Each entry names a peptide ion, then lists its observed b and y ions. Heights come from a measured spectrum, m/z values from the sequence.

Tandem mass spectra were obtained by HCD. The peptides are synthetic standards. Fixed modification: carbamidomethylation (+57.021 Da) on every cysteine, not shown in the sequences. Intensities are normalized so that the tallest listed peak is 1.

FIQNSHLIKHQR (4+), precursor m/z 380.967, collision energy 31
175.119(0.28) = y1
220.622(0.51) = y3^2+
261.160(0.07) = b2
284.669(0.14) = y4^2+
303.178(0.42) = y2
311.191(0.11) = y7^3+
340.202(0.09) = y8^3+
341.211(0.12) = y5^2+
378.216(0.04) = y9^3+
397.753(0.20) = y6^2+
420.902(0.01) = y10^3+
440.236(1.00) = y3
458.597(0.03) = y11^3+
466.283(0.30) = y7^2+
509.799(0.26) = y8^2+
566.820(0.43) = y9^2+
568.331(0.66) = y4
630.850(0.20) = y10^2+
681.415(0.41) = y5
794.500(0.24) = y6
931.558(0.03) = y7
1018.590(0.01) = y8

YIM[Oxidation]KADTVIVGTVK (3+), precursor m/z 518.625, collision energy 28
147.113(0.14) = y1
246.181(0.08) = y2
252.163(0.05) = y5^2+
277.155(0.14) = b2
308.705(0.13) = y6^2+
347.229(0.05) = y3
358.239(0.02) = y7^2+
369.678(0.06) = b6^2+
404.250(0.51) = y4
420.202(0.13) = b7^2+
424.190(0.08) = b3
469.736(0.09) = b8^2+
503.319(0.90) = y5
526.278(0.04) = b9^2+
552.285(0.03) = b4
565.843(0.07) = y11^2+
604.323(0.01) = b11^2+
616.403(1.00) = y6
623.322(0.03) = b5
639.360(0.61) = y12^2+
695.902(0.15) = y13^2+
704.381(0.02) = b13^2+
715.471(0.12) = y7
738.349(0.08) = b6
816.519(0.05) = y8
839.397(0.25) = b7
931.546(0.05) = y9
938.465(0.25) = b8
1002.583(0.06) = y10
1051.549(0.05) = b9
1130.678(0.02) = y11

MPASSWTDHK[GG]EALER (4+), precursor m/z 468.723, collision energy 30
175.119(0.39) = y1
229.101(0.08) = b2
300.138(0.10) = b3
304.162(0.25) = y2
417.246(0.32) = y3
430.235(0.05) = y6^2+
474.202(0.10) = b5
488.283(0.36) = y4
498.765(0.39) = y7^2+
556.278(0.39) = y8^2+
580.948(0.70) = y14^3+
606.802(0.76) = y9^2+
617.325(0.38) = y5
699.842(0.31) = y10^2+
743.358(0.29) = y11^2+
786.874(1.00) = y12^2+
822.392(0.83) = y13^2+
859.463(0.27) = y6
996.522(0.09) = y7
1111.549(0.05) = y8
1212.597(0.06) = y9